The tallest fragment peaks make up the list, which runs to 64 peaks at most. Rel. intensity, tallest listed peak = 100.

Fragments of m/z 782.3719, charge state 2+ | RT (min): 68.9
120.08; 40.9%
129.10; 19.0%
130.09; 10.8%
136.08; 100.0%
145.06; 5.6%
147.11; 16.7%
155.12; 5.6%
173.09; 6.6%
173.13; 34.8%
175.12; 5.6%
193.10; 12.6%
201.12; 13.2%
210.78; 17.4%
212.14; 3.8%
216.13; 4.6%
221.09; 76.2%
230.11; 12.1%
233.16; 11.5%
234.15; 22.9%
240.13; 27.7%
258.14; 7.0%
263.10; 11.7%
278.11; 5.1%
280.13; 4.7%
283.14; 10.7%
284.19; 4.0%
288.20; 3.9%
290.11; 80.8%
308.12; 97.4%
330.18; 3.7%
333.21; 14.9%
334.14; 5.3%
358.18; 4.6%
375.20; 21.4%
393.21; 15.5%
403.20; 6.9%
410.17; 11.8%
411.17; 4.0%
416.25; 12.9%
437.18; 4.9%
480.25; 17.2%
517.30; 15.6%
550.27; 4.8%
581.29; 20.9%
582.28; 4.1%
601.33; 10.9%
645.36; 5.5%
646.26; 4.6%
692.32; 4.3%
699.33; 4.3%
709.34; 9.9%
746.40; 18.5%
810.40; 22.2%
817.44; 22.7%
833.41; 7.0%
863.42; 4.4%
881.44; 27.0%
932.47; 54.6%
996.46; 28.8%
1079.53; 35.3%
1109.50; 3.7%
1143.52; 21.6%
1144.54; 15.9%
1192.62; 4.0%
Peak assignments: y1 = 147.11, y2 = 234.15, y3 = 333.21, y4 = 480.25, y5 = 581.29, y6 = 709.34, y7 = 810.40, y8 = 881.44, y9 = 996.46, y10 = 1143.52, b2 = 221.09, b3 = 308.12, y1-H2O = 129.10, y1-NH3 = 130.09, y2-H2O = 216.13, y4-CH4SO = 416.25, y5-CH4SO = 517.30, y6-CH4SO = 645.36, y6-NH3 = 692.32, y7-CH4SO = 746.40, y8-CH4SO = 817.44, y8-H2O = 863.42, y9-CH4SO = 932.47, y10-CH4SO = 1079.53, y11-CH4SO = 1192.62, b3-H2O = 290.11, b4-H2O = 403.20, b5-H2O = 550.27, a2 = 193.10, a3 = 280.13, GS internal = 145.06, AT internal = 173.09, SL-CO internal = 173.13, SL internal = 201.12, TQ internal = 230.11, GSL-H2O internal = 240.13, GSL internal = 258.14, FD internal = 263.10, FDA internal = 334.14, imm(F) = 120.08, imm(Y) = 136.08
Plausible peptides:
  YGSLFDATQTM[Oxidation]VSK - high
Chemical formula: C68H106N16O24S
Calculated monoisotopic mass: 1562.7287 Da
Backbone bonds with an ion: 12 of 13
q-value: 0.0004
Order taken from the database: Y1-G2

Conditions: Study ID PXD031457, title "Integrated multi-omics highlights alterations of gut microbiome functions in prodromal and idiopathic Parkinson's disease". Enzyme: trypsin. Instrument = Q Exactive HF.